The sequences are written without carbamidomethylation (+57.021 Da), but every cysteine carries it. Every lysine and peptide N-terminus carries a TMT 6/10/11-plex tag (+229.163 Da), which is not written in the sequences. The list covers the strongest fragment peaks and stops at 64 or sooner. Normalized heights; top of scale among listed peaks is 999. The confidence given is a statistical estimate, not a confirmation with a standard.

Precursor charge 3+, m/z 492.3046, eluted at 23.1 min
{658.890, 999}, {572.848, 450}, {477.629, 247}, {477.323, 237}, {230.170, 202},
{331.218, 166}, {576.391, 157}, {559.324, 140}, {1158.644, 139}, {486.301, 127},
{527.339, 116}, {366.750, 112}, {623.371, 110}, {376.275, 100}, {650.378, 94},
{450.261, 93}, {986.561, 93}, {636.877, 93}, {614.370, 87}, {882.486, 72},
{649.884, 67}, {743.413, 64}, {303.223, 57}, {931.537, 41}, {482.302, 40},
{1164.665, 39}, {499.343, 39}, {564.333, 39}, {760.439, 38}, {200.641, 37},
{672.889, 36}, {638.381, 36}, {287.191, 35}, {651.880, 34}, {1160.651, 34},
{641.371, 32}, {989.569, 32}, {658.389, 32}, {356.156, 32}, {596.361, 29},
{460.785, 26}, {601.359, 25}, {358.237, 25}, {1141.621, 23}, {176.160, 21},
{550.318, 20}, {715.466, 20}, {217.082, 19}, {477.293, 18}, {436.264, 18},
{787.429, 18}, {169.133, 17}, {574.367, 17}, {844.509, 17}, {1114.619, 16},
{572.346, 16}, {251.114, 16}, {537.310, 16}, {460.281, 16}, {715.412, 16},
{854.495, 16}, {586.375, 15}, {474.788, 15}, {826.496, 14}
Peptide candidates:
- TPVSERVTK (firm)
Precursor mass error: -0.1 ppm
Matched intensity: 46%
Bond coverage: 7 of 8
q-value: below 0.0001
From protein: Albumin (ALB, P49064)
Location: 491-499
Precursor neutral mass: 1473.892 Da
Annotation:
internal SE 217.082
cleaved tag 230.170
a1 303.223
b1 331.218
y4-NH3++ 358.237
y4++ 366.750
y1 376.275
b6++ 450.261
y6++ 474.788
y2 477.323
precursor-H2O+++ 486.301
a3 499.343
b3 527.339
b8++ 550.318
y8-NH3++ 564.333
y8++ 572.848
y3 576.391
a4 586.375
b4-H2O 596.361
b4 614.370
y4-NH3 715.466
b5 743.413
y5-NH3 844.509
b6-NH3 882.486
y6-NH3 931.537

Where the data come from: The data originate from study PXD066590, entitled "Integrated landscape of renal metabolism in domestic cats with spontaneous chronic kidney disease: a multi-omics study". The specimen is from Felis catus. Recorded for this sample: material: kidney medulla. Digestion: trypsin. Instrument: Orbitrap Fusion Lumos.